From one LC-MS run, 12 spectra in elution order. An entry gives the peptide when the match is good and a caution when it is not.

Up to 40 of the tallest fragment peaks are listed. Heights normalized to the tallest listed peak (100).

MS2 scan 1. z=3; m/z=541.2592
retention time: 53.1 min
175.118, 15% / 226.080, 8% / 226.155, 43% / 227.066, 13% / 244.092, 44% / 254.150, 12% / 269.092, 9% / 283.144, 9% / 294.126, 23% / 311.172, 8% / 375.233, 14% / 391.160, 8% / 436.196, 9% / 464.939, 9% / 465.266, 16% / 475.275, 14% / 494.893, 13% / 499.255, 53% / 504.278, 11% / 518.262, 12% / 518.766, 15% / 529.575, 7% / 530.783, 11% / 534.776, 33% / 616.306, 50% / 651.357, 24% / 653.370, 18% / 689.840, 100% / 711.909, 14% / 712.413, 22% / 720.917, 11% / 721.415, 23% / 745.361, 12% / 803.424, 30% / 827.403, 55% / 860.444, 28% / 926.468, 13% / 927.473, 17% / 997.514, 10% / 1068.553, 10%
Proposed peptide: DQFYAHGE[+57.0215]IESIR 0.50; alternatively DQFYAH[+57.0215]GEIESIR 0.20
Peak identities for the first candidate: y11^2 = 689.840; y8^2 = 499.255; y10^2 = 616.306; b2 = 244.092; y9^2 = 534.776; y6 = 803.424; y7 = 860.444; y1 = 175.118; y3 = 375.233; b2-17 = 227.066; y12-17^2 = 745.361; y4 = 504.278; y8 = 997.514; b2-18 = 226.080; b3 = 391.160

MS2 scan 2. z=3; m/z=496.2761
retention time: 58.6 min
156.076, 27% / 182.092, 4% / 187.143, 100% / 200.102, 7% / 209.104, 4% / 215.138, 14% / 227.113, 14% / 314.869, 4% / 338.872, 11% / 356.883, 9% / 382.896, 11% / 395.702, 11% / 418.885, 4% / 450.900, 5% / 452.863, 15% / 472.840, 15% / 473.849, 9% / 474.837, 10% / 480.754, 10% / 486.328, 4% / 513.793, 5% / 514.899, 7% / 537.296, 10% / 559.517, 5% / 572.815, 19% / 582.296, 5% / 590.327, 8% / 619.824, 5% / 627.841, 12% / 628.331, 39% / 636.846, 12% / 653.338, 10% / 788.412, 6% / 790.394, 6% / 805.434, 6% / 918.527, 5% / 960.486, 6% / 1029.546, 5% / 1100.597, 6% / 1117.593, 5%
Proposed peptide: TIQAIGLHANIQAH 0.99
Error: +0.8 ppm
Bond coverage: 9 of 13
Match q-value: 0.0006
Peak identities: a2 = 187.143; y12-17^2 = 628.331; y1 = 156.076; y11^2 = 572.815; b2 = 215.138; y2 = 227.113; y12^2 = 636.846; y7^2 = 395.702; y10^2 = 537.296; y9^2 = 480.754; y6 = 653.338; QA internal = 200.102; y7 = 790.394; y5 = 582.296; y2-18 = 209.104

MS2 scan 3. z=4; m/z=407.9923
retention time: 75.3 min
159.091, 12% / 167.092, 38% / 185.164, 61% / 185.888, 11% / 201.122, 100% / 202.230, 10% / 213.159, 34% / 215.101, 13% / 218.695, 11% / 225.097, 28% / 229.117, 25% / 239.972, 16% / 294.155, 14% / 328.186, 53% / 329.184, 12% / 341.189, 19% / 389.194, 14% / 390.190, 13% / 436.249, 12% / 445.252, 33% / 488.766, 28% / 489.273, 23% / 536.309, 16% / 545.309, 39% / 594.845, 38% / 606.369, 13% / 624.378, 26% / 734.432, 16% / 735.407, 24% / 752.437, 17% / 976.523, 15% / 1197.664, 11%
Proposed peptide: IVDIVLSHQGIIH[+57.0215]K 0.75
Peak identities: LS internal = 201.122; a2 = 185.164; b3 = 328.186; y9^2 = 545.309; y10^2 = 594.845; b2 = 213.159; y7^2 = 445.252; SH internal = 225.097; y8^2 = 488.766; y5 = 624.378; DI internal = 229.117; y6-17 = 735.407; y2 = 341.189; y6 = 752.437; y9-18^2 = 536.309; y8 = 976.523; VD internal = 215.101

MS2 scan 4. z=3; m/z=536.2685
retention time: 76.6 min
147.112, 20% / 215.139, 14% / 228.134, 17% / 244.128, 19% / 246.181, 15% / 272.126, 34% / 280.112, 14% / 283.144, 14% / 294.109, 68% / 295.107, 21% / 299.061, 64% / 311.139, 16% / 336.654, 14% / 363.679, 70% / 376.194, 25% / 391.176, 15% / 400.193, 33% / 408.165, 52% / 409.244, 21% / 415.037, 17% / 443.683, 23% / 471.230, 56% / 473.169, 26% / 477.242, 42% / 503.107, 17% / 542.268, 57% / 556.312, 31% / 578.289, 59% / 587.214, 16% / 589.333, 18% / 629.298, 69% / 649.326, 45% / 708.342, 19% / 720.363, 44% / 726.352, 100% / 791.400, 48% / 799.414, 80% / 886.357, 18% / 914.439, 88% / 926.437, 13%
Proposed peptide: LTVQFYEPSAAQD[-18.0106]R 0.85
Error: +3.1 ppm
Bond coverage: 7 of 13
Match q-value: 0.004
Peak identities: y7 = 726.352; y7^2 = 363.679; y6 = 629.298; y5 = 542.268; y4 = 471.230; y3 = 400.193; y7-18 = 708.342; b5 = 589.333; b2 = 215.139

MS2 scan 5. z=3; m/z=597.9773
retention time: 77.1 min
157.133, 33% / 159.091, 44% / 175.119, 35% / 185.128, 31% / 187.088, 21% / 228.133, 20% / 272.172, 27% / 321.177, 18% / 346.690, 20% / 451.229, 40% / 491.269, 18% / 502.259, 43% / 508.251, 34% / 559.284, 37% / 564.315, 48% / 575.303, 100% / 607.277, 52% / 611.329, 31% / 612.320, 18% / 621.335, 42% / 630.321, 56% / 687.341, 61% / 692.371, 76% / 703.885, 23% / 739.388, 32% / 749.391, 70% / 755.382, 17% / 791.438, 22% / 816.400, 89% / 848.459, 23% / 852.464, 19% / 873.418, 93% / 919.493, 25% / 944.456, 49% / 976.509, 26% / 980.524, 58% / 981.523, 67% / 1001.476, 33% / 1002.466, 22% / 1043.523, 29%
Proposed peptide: [+57.0215]-HEIALQVQWQETPR 0.35; alternatively H[+57.0215]EIALQVQWQETPR 0.25; alternatively HE[+57.0215]IALQVQWQETPR 0.05; alternatively HEIALQVQWQE[+57.0215]TPR 0.05
Peak identities for the first candidate: y6 = 816.400; b6 = 749.391; y5 = 630.321; y7 = 944.456; imm(W) = 159.091; y4 = 502.259; b5 = 621.335; y1 = 175.119; b4 = 508.251; y8 = 1043.523; y2 = 272.172; b8 = 976.509; b7 = 848.459

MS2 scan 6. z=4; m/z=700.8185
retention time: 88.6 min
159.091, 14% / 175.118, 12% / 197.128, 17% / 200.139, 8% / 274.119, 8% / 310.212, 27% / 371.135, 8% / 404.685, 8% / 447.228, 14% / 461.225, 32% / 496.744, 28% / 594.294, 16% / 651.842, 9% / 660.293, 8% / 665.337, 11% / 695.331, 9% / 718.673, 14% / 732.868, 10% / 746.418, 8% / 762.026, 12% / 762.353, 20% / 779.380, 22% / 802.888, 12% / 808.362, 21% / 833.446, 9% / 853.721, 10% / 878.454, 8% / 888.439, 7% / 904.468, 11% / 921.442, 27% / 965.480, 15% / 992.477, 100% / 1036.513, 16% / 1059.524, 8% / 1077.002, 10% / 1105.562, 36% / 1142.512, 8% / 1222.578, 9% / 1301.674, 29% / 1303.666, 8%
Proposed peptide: GADSWMAVESH[+57.0215]AAEHQASVNAFSNAR 0.15; alternatively GADSWMAVESHAAEH[+57.0215]QASVNAFSNAR 0.15
Peak identities for the first candidate: y7 = 779.380; y7-17 = 762.353; y5 = 594.294; y10 = 1036.513; y9 = 965.480; imm(W) = 159.091; y4 = 447.228; y1 = 175.118; y21^3 = 762.026; y6 = 665.337; y20^2 = 1077.002; y8 = 878.454; y21^2 = 1142.512

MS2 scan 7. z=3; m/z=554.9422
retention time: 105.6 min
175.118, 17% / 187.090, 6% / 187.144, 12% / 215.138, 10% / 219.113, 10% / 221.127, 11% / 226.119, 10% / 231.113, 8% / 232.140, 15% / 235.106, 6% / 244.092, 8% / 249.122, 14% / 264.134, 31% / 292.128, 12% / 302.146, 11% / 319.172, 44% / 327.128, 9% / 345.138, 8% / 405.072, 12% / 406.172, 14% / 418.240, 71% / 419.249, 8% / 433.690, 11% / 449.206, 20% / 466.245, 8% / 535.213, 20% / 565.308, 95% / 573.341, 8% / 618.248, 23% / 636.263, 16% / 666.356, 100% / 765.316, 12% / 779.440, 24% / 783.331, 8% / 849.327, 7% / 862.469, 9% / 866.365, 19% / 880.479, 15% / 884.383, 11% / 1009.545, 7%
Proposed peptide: [+57.0215]-AYNETFTLTFVSGR 0.70
Peak identities: y6 = 666.356; y5 = 565.308; y4 = 418.240; y3 = 319.172; a2 = 264.134; y7 = 779.440; b5-18 = 618.248; b4 = 535.213; b7-18 = 866.365; y1 = 175.118; b5 = 636.263; y2 = 232.140; y8 = 880.479; b3 = 406.172; TF internal = 249.122; b6-18 = 765.316; TL-28 internal = 187.144; b2 = 292.128; TF-28 internal = 221.127; y3-17 = 302.146; b7 = 884.383; TL internal = 215.138; NET-18 internal = 327.128; y8-18 = 862.469; b6 = 783.331; TF-18 internal = 231.113; NE internal = 244.092; NET internal = 345.138; y9-18 = 1009.545

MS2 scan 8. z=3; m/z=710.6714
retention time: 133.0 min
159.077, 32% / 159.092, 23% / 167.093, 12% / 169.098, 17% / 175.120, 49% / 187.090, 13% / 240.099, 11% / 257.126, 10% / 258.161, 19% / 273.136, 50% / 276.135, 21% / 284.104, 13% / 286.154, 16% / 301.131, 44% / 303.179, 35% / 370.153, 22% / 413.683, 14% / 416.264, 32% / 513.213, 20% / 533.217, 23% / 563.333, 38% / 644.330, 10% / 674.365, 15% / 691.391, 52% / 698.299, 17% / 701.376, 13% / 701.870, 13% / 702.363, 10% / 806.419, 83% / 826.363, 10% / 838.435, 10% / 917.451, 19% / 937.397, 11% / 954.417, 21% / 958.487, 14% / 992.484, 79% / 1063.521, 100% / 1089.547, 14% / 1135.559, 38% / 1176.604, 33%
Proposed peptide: NWSYFQQLAE[+57.0215]DQFIQR 0.75
Peak identities: y8 = 1063.521; y6 = 806.419; y7 = 992.484; y5 = 691.391; a2 = 273.136; y1 = 175.120; b2 = 301.131; y4 = 563.333; y2 = 303.179; y9 = 1176.604; y3 = 416.264; b4-18 = 533.217; imm(W) = 159.092; b3-18 = 370.153; b7 = 954.417; FQ internal = 276.135; b5 = 698.299; y2-17 = 286.154; y5-17 = 674.365; b2-17 = 284.104; b6 = 826.363; QQ internal = 257.126

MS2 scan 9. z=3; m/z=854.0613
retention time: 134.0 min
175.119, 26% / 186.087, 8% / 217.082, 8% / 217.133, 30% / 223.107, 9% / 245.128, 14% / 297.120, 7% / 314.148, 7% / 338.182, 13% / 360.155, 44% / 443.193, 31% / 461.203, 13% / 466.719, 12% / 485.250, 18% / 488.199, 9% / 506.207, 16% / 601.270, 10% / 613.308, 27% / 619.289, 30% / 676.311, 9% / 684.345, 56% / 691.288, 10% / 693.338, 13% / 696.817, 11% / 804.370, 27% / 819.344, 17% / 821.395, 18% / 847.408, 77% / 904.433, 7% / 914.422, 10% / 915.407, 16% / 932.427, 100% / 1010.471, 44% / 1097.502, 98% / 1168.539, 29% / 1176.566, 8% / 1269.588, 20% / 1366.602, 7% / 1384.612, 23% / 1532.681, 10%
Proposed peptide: [+43.0058]-LPSFMGQQPFDTASYYAQFYR 0.50
Peak identities: b8 = 932.427; y8 = 1097.502; y6 = 847.408; y5 = 684.345; PFD internal = 360.155; y7 = 1010.471; PF-28 internal = 217.133; b5 = 619.289; y9 = 1168.539; b7 = 804.370; y4 = 613.308; y1 = 175.119; y11 = 1384.612; y10 = 1269.588; y3 = 485.250; b8-17 = 915.407; PF internal = 245.128; PFDT internal = 461.203; y2 = 338.182; b14-18 = 1532.681; b8-18 = 914.422; b6 = 676.311; GQ internal = 186.087; DT internal = 217.082; a8 = 904.433; y11-18 = 1366.602

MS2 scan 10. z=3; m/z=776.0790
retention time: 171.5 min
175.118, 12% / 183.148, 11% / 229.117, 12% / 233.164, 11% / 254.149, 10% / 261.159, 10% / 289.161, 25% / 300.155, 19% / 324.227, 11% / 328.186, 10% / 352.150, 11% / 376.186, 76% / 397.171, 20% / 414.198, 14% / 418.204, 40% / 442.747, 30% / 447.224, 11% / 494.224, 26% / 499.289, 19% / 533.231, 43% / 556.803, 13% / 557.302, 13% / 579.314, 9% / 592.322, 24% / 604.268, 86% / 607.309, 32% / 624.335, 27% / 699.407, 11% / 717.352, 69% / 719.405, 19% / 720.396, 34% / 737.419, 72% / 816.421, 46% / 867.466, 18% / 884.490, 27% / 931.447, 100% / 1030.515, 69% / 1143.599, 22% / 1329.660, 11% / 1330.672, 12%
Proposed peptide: QLD[+57.0215]PLIFLDALVDVLADENR 0.50; alternatively [+57.0215]-QLDPLIFLDALVDVLADENR 0.05
Peak identities for the first candidate: y8 = 931.447; y5 = 604.268; FLD internal = 376.186; b6 = 737.419; y9 = 1030.515; y6 = 717.352; y7 = 816.421; y4 = 533.231; y3 = 418.204; b6-17 = 720.396; b5-17 = 607.309; b5 = 624.335; b7 = 884.490; b4-17 = 494.224; y2 = 289.161; y10 = 1143.599; b3-17 = 397.171; b6-18 = 719.405; LDA internal = 300.155; b7-17 = 867.466; b3 = 414.198; y1 = 175.118; y12 iso1 = 1330.672; LD internal = 229.117; PLIFLD internal = 699.407; FLDA internal = 447.224; y12 = 1329.660; PLI internal = 324.227; IF-28 internal = 233.164; IF internal = 261.159; LVD internal = 328.186

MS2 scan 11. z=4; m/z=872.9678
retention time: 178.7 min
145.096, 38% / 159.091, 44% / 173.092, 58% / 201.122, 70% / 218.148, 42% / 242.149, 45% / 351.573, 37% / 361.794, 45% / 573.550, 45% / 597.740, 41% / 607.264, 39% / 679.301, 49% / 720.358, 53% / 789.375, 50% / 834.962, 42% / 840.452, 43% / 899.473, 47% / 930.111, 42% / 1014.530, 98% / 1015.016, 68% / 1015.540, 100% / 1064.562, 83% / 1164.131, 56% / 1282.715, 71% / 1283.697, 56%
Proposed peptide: TATDFAISLLQSLVTEESSVISELHSLVDALAK as its M+1 isotope 0.90
Bond coverage: 9 of 32
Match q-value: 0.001
Peak identities: b10-18 = 1015.540; y19^2 = 1014.530; y12 = 1282.715; y2-17 = 201.122; b2 = 173.092; y22^2 = 1164.131; b7 = 720.358; b8-18 = 789.375; y17^2 = 899.473; LQ internal = 242.149; y2 = 218.148; y16^2 = 834.962; b6 = 607.264; a2 = 145.096

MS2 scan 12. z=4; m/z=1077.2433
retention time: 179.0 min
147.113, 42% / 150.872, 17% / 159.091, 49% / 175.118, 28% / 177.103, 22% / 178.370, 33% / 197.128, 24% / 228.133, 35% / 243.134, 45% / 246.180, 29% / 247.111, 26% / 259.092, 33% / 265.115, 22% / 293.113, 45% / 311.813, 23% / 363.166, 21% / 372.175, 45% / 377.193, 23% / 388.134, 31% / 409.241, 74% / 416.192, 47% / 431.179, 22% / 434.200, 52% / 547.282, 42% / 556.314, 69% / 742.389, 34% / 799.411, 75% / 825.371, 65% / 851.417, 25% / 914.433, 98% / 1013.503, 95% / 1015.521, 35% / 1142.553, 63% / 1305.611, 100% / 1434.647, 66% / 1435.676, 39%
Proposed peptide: [+57.0215]-FGTALYDFTAGGDDELNLTAEEELEIEYEVDGWFYVK 0.40
Peak identities: y10 = 1305.611; y7 = 914.433; y8 = 1013.503; y6 = 799.411; y3 = 409.241; y4 = 556.314; y11 = 1434.647; b7 = 825.371; y9 = 1142.553; b4 = 434.200; imm(W) = 159.091; b4-18 = 416.192; EEL internal = 372.175; EL internal = 243.134; EY internal = 293.113; y1 = 147.113; b5 = 547.282; LN internal = 228.133; y5 = 742.389; EE internal = 259.092; EEE internal = 388.134; y2 = 246.180; EY-28 internal = 265.115; a1 = 177.103; b3 = 363.166

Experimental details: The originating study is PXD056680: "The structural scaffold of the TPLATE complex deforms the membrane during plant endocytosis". The origin of the sample is Arabidopsis thaliana. The study determines the structure and flexibility of the plant TPLATE endocytic complex by integrative structural approaches including crosslinking mass spectrometry. Purified TPLATE complex crosslinked with DSSO in solution, reduced, alkylated, Trypsin/LysC digested; nanoLC on 50 cm μPAC C18 column, Orbitrap Fusion Lumos data-dependent acquisition with stepped HCD. Enzymatic digestion was performed using trypsin.